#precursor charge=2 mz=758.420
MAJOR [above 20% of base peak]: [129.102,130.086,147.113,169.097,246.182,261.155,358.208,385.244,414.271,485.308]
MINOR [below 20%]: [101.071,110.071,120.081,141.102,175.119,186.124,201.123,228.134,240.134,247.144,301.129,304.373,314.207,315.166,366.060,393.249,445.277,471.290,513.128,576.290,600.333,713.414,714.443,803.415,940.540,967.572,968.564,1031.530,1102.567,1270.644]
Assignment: not identified

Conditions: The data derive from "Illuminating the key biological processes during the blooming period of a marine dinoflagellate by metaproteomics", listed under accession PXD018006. Species sampled: Prorocentrum donghaiense. Sample conditions: material: cells (field phytoplankton); setting: coastal sea, dinoflagellate bloom area; extract: tryptic peptides, high-pH reversed-phase fraction. Digestion protease: trypsin. Spectra were acquired by HCD fragmentation; the instrument was Q Exactive HF.